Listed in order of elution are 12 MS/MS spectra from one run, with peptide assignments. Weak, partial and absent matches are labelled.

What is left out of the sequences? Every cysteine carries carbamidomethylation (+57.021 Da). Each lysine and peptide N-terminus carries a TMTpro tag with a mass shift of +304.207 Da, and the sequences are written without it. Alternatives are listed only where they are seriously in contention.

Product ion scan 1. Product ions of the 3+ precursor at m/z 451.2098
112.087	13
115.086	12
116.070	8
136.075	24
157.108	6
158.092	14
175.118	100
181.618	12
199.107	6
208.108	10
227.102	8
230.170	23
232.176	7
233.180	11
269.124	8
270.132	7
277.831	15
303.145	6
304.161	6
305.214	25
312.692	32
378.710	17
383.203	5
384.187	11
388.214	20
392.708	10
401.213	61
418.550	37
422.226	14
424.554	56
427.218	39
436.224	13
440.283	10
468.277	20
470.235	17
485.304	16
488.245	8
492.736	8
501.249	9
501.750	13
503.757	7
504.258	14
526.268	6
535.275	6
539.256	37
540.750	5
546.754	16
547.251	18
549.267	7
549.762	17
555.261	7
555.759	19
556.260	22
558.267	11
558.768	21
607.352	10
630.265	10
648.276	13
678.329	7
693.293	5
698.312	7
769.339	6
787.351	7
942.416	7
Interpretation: YRCS[Phospho]PER
Probability correct: 99%
Monoisotopic mass: 1350.6076 Da
Measured neutral mass: 1350.608 Da
Order taken from the database: none
Peak identities: y1 175.118, y3 401.213, b4-H3PO4^2+ 427.218, parent-H3PO4^3+ 418.550, b2^2+ 312.692, intact tag 305.214, Imm-Y 136.075, b1 468.277, y4-H3PO4 470.235, y1-NH3 158.092, Imm-R-NH3 112.087, y3-NH3 384.187, b3^2+ 392.708, b2-NH3 607.352, y5-H3PO4 630.265, a1 440.283, y1-H2O 157.108, y2 304.161, y3-H2O 383.203

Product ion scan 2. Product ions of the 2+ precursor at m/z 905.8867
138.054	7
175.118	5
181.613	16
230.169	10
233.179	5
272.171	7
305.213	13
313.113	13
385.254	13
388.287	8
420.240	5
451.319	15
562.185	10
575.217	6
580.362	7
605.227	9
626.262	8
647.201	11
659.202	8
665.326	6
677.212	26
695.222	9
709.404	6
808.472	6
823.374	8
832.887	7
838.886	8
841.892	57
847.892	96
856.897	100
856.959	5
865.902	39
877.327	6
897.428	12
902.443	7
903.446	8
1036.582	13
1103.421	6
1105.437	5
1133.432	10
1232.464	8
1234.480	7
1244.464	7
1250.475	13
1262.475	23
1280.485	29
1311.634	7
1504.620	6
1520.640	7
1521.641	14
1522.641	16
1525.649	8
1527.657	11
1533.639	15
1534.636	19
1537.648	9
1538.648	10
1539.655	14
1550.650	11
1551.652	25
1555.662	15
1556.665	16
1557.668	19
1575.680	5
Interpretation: DAS[Phospho]SQDCYDIPR
Probability correct: 45%
Other candidates: DASS[Phospho]QDCYDIPR (40%)
Too few site-determining ions to place the modification firmly.
Measured neutral mass: 1809.759 Da
Peak identities for the first candidate: parent-H3PO4^2+ 856.897, y3 385.254, intact tag 305.213, y6 823.374, y2 272.171, b1 420.240, y1 175.118

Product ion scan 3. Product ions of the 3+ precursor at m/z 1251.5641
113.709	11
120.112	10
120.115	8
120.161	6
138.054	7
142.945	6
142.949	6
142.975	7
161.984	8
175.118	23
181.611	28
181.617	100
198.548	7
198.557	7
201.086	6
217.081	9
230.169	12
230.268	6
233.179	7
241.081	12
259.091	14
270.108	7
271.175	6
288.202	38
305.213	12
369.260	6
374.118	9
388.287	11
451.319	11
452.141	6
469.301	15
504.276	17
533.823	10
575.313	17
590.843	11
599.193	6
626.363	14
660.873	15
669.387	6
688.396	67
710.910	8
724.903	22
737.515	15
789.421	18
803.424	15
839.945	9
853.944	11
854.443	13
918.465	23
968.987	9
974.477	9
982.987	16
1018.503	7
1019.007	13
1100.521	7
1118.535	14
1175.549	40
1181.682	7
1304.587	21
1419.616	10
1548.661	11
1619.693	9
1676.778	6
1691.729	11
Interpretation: KAEENAS[Phospho]QEEEEAAEDEGGEEDLASELR
Probability correct: 99%
Monoisotopic mass: 3751.6719 Da
Measured neutral mass: 3751.670 Da
Order taken from the database: A2-E3, S7-A13, G19-E21, S25-E26
Peak identities: y6 688.396, y11 1175.549, y2 288.202, y1 175.118, b11-H3PO4^2+ 918.465, b8-H3PO4^2+ 724.903, y12 1304.587, b9-H3PO4^2+ 789.421, y4 504.276, y5 575.313, b12-H3PO4^2+ 982.987, y7 803.424, b3^2+ 469.301, b7-H3PO4^2+ 660.873, b1 737.515, b6^2+ 626.363, y10 1118.535, internal EE 259.091, b13-H3PO4^2+ isotope 1019.007, b10-H3PO4^2+ isotope 854.443, intact tag 305.213, internal EE-H2O 241.081, b5^2+ 590.843, b10-H3PO4^2+ 853.944, y14 1548.661, y13 1419.616, b4^2+ 533.823, internal SE 217.081, y15 1619.693, internal EDE 374.118, b13-H3PO4^2+ 1018.503, y10-H2O 1100.521, b1^2+ 369.260, internal AE 201.086, y2-NH3 271.175

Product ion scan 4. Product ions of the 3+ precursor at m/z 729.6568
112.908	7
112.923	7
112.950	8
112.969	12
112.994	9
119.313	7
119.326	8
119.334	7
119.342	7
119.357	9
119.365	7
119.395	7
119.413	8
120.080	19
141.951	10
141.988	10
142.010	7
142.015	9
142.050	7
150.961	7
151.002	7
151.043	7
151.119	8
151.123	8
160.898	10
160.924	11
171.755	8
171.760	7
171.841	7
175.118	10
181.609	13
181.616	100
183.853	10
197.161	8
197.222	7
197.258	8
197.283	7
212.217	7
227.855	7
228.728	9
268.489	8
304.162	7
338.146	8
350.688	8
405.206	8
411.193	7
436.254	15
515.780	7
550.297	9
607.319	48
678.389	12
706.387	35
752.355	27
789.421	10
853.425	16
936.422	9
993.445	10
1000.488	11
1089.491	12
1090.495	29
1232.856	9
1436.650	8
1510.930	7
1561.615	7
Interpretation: MNGVM[Oxidation]FPGNS[Phospho]PSYTER
Probability correct: 99%
Monoisotopic mass: 2185.9498 Da
Measured neutral mass: 2185.949 Da
Order taken from the database: P7-S10, P11-Y13
Peak identities: b3 607.319, b4 706.387, y6 752.355, Imm-F 120.080, b5 853.425, b1 436.254, y10-H3PO4 1089.491, a4 678.389, b6 1000.488, b5-CH4SO 789.421, y1 175.118, b2 550.297, y3 405.206, y2 304.162, y7-H3PO4^2+ 411.193

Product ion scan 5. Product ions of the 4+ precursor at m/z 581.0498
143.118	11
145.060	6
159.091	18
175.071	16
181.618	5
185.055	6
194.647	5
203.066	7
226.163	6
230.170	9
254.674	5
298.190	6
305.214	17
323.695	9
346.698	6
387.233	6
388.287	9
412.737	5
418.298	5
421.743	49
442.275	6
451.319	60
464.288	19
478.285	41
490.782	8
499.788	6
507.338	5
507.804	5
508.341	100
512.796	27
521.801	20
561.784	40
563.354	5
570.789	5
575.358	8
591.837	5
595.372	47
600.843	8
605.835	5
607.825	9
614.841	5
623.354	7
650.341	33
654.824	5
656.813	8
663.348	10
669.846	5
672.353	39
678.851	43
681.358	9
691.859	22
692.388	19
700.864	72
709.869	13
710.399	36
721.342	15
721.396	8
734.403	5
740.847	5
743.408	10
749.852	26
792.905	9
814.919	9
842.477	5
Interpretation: NRPTS[Phospho]ISWDGLDSGK
Probability correct: 95%
Monoisotopic mass: 2320.1710 Da
Measured neutral mass: 2320.170 Da
Order taken from the database: N1-R2, P3-T4, S5-S7, W8-D9
Peak identities: y2 508.341, b10-H3PO4^2+ 700.864, y1 451.319, b5-H3PO4^2+ 421.743, y3 595.372, b6-H3PO4^2+ 478.285, b7-H2O^2+ 561.784, b9-H3PO4^2+ 672.353, y4 710.399, b10^2+ 749.852, b7-H3PO4^2+ 521.801, y4-H2O 692.388, Imm-W 159.091, intact tag 305.214, internal DS-CO 175.071, b9^2+ 721.342, b12-H3PO4^2+ 814.919, b2 575.358, internal DS 203.066, y1^2+ 226.163, internal DS-H2O 185.055, internal SG 145.060, y3^2+ 298.190, y4-H2O^2+ 346.698, b4^2+ 387.233, b7^2+ 570.789, b10-H2O^2+ 740.847, b5-H3PO4 842.477, b8-H2O^2+ 654.824, y2^2+ 254.674, b8-H3PO4^2+ 614.841

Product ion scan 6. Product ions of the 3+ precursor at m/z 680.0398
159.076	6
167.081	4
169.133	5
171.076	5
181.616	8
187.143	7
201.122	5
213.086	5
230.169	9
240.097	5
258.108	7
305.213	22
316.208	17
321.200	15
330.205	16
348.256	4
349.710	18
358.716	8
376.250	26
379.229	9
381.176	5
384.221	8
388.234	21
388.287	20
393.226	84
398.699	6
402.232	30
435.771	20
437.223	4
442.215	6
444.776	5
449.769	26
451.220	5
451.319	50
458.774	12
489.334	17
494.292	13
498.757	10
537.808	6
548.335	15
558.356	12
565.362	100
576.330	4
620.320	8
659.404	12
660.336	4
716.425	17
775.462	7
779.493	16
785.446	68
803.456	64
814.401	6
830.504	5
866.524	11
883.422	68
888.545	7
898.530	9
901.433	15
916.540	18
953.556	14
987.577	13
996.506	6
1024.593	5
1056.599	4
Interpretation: AIS[Phospho]TGSLASSTLNK
Probability correct: 90%
Other candidates: AIST[Phospho]GSLASSTLNK (10%)
Too few site-determining ions to place the modification firmly.
Monoisotopic mass: 2037.1004 Da
Measured neutral mass: 2037.098 Da
Order taken from the database: S3-G5, T11-L12
Peak identities for the first candidate: y2 565.362, b6-H2O 883.422, b6-H3PO4 803.456, y1 451.319, b1 376.250, intact tag 305.213, b7-H3PO4 916.540, b2 489.334, b5-H3PO4 716.425, y4 779.493, b6 901.433, y2-NH3 548.335, y6 953.556, b8-H3PO4 987.577, b3-H3PO4 558.356, b4-H3PO4 659.404, y5 866.524, b7-H2O 996.506, internal TG 159.076, b5 814.401, y7 1024.593, internal SL 201.122, a1 348.256

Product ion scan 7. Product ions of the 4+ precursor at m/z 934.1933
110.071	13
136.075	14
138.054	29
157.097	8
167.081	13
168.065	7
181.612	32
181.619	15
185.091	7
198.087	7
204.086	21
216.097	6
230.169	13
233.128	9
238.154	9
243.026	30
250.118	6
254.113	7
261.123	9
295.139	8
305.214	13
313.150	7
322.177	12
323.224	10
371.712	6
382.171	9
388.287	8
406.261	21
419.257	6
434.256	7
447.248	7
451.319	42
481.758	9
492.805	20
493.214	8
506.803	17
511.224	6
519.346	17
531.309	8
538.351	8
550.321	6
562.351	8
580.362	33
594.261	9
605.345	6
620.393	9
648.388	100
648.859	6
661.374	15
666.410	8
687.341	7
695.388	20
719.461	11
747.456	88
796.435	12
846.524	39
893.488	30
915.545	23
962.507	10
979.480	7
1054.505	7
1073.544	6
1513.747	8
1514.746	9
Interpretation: TLEVVS[Phospho]PSQSVTGSAGHTPYYQS[Phospho]PTDEK
Probability correct: 85%
Monoisotopic mass: 3732.7458 Da
Measured neutral mass: 3732.744 Da
Order taken from the database: S6-S23
Peak identities: b3 648.388, b4 747.456, y1 451.319, b5 846.524, y2 580.362, y5 893.488, b6-H3PO4 915.545, b1 406.261, y3 695.388, b2 519.346, Imm-Y 136.075, internal PS-H2O 167.081, Imm-H 110.071, intact tag 305.214, y4 796.435, a4 719.461, y6-H3PO4 962.507, y6-H3PO4^2+ 481.758, internal PY-CO 233.128, y10-H3PO4 isotope 1514.746, internal PY 261.123, a3 620.393, y10-H3PO4 1513.747, internal PSQ-H2O 295.139, internal PS-CO 157.097, y2-H2O 562.351, y5^2+ 447.248, internal SQ-H2O 198.087, internal PSQ 313.150, internal PS 185.091, internal SQ 216.097

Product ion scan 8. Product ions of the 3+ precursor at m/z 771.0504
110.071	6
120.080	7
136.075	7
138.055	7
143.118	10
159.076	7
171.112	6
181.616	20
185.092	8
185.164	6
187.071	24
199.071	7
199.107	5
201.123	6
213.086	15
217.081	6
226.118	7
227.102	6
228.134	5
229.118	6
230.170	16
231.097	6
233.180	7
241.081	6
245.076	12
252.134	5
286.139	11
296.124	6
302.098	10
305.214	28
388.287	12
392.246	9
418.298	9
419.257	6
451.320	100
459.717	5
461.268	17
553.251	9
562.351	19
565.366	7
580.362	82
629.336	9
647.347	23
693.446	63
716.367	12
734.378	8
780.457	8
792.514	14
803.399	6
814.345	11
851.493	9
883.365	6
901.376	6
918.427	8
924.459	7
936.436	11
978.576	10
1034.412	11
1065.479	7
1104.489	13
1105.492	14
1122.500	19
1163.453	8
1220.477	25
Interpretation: SS[Phospho]WSSDEGIGEVLEK
Probability correct: 95%
Monoisotopic mass: 2310.1278 Da
Measured neutral mass: 2310.129 Da
Order taken from the database: S2-D6, G10-E11
Peak identities: y1 451.320, y2 580.362, y3 693.446, intact tag 305.214, b8 1220.477, internal EG 187.071, b3-H3PO4 647.347, b8-H3PO4 1122.500, y2-H2O 562.351, b2-H3PO4 461.268, y4 792.514, internal DE 245.076, b4-H2O 814.345, b6 1034.412, internal GEV 286.139, b6-H3PO4 936.436, internal DEG 302.098, y6 978.576, internal GI-CO 143.118, b1 392.246, b4-H3PO4 734.378, b7 1163.453, b7-H3PO4 1065.479, internal EG-CO 159.076, internal EV 229.118, internal EV-CO 201.123, internal DE-CO 217.081, b5-H2O 901.376, internal GI 171.112, internal GIG 228.134

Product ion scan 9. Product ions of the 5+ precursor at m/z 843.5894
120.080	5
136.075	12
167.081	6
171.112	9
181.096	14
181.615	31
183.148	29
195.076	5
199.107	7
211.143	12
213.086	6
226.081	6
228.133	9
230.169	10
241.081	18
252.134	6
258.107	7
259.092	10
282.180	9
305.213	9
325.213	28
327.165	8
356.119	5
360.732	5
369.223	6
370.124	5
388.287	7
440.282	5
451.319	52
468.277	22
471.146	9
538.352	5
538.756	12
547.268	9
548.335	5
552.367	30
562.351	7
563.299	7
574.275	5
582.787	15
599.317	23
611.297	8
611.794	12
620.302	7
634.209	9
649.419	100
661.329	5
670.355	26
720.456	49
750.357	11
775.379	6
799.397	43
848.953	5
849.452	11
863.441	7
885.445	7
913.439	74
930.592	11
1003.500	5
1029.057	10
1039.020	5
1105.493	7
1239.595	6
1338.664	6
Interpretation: YMAENPTAGVVQEEEEDNLEYDS[Phospho]DGNPIAPTK
Probability correct: 55%
Other candidates: YMAENPTAGVVQEEEEDNLEY[Phospho]DSDGNPIAPTK (20%); YMAENPT[Phospho]AGVVQEEEEDNLEYDSDGNPIAPTK (15%)
Too few site-determining ions to place the modification firmly.
Measured neutral mass: 4212.911 Da
Peak identities for the first candidate: y3 649.419, b5 913.439, y1 451.319, y4 720.456, b4 799.397, y2 552.367, internal PI-CO 183.148, y3^2+ 325.213, b3 670.355, b2 599.317, b1 468.277, internal EE-H2O 241.081, internal PT-H2O 181.096, Imm-Y 136.075, internal PI 211.143, y6 930.592, internal EE 259.092, internal PT-CO 171.112, internal PIA 282.180, intact tag 305.213, internal VQ 228.133, internal PTAG 327.165, internal PT 199.107, a5 885.445, internal QE 258.107, b10 1338.664, b9 1239.595, a1 440.282, y4^2+ 360.732

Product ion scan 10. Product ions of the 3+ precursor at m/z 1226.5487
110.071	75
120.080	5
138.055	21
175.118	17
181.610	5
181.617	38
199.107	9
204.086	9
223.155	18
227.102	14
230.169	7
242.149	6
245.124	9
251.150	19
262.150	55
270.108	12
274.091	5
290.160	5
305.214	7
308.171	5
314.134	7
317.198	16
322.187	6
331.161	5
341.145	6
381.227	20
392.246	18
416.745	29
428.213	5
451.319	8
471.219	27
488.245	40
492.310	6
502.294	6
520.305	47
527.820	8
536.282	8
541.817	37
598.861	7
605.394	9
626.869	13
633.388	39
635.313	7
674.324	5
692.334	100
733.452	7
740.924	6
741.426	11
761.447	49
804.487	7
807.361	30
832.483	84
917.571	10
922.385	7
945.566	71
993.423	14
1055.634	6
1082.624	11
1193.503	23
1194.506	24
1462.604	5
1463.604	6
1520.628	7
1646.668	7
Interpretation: SQLQALHIGLDS[Phospho]S[Phospho]SIGSGPGDAEADDGFPESR
Probability correct: 20%
Other candidates: SQLQALHIGLDS[Phospho]SSIGS[Phospho]GPGDAEADDGFPESR (20%); SQLQALHIGLDS[Phospho]SS[Phospho]IGSGPGDAEADDGFPESR (15%); SQLQALHIGLDSS[Phospho]SIGS[Phospho]GPGDAEADDGFPESR (15%)
Too few site-determining ions to place the modification firmly.
Measured neutral mass: 3676.624 Da
Peak identities for the first candidate: y6 692.334, b5 832.483, Imm-H 110.071, b6 945.566, y2 262.150, b4 761.447, b2 520.305, y4 488.245, b3 633.388, b7^2+ 541.817, y7 807.361, y4-NH3 471.219, y11 isotope 1194.506, y11 1193.503, internal LH 251.150, b1 392.246, internal LH-CO 223.155, y1 175.118, internal PE 227.102, y9 993.423, b9^2+ 626.869, internal PGD 270.108, b7 1082.624, a6 917.571, y2-NH3 245.124, internal PE-CO 199.107, a3 605.394, a5 804.487, y8 922.385, intact tag 305.214, internal PES 314.134, a4 733.452, y5 635.313, y14 isotope 1463.604, a2 492.310, internal QL 242.149, internal ALH 322.187, b11^2+ 740.924, b2-H2O 502.294, internal PGDA 341.145, y14 1462.604, internal HIG 308.171, Imm-F 120.080, y6-H2O 674.324

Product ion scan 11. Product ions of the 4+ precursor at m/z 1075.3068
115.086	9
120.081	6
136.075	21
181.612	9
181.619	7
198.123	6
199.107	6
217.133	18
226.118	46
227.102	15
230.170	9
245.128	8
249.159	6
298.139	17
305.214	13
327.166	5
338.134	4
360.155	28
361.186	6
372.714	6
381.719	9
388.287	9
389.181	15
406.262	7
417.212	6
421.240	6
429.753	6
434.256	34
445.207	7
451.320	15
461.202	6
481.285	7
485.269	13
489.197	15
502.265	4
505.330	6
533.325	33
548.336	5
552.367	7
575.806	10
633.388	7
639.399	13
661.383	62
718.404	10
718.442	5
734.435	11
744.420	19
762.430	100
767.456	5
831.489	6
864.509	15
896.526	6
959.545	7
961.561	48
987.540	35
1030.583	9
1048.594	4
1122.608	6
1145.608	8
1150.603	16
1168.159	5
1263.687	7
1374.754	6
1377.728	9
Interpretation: EVQTPQYLNPFDEPEAFVTIKDS[Phospho]PPQSTK
Probability correct: 80%
Other candidates: EVQTPQYLNPFDEPEAFVT[Phospho]IKDSPPQSTK (20%)
Too few site-determining ions to place the modification firmly.
Measured neutral mass: 4297.198 Da
Peak identities for the first candidate: b4 762.430, b3 661.383, y6 961.561, internal PQ 226.118, b6 987.540, b1 434.256, b2 533.325, internal PFD 360.155, Imm-Y 136.075, b4-H2O 744.420, internal PF-CO 217.133, internal PEA 298.139, b7 1150.603, internal PFDE 489.197, y1 451.320, internal EP 227.102, y5 864.509, internal PQY 389.181, y3 639.399, intact tag 305.214, a4 734.435, y7-H3PO4 1030.583, b9 1377.728, y8-H3PO4 1145.608, internal PF 245.128, y6^2+ 481.285, b8 1263.687, y2 552.367, a3 633.388, internal PEAF 445.207, a6 959.545, a1 406.262, a7 1122.608, Imm-F 120.081, a2 505.330, internal TP 199.107, internal PQ-CO 198.123, y11-H3PO4^2+ 896.526, y4 767.456, y16-H3PO4^2+ 1168.159, internal KD 548.336, internal QTP 327.166, internal PQYL 502.265

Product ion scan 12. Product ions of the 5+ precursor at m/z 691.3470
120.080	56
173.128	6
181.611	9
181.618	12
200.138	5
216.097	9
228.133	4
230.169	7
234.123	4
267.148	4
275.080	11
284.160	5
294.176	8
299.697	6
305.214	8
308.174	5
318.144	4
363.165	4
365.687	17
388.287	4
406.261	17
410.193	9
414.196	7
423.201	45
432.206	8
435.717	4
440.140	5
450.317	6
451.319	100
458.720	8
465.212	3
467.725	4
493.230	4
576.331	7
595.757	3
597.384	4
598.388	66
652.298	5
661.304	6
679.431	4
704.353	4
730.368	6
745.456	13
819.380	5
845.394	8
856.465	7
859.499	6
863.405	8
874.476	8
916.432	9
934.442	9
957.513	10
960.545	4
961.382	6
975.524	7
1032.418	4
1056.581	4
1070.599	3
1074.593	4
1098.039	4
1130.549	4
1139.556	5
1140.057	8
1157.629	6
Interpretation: TTS[Phospho]GDDACNLTSFRPATLTVTNFFK
Probability correct: 60%
Other candidates: TT[Phospho]SGDDACNLTSFRPATLTVTNFFK (30%)
Too few site-determining ions to place the modification firmly.
Measured neutral mass: 3451.699 Da
Peak identities for the first candidate: y1 451.319, y2 598.388, Imm-F 120.080, b1 406.261, y3 745.456, internal CN 275.080, b7-H3PO4 934.442, internal TN 216.097, intact tag 305.214, b6-H3PO4 863.405, b3-H3PO4 576.331, y4 859.499, b6 961.382, y2^2+ 299.697, internal NL-CO 200.138, internal TNF 363.165, b7 1032.418, b18-H3PO4^2+ 1098.039, y5 960.545, internal NL 228.133

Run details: Sampled organism(s): Homo sapiens. Sample details: strain: RPE1; material: cells; tmt mix: wild type and Cdh1 mutant, barasertib and untreated. Digestion of the proteins employed trypsin. Instrument: Orbitrap Eclipse; fragmentation: HCD.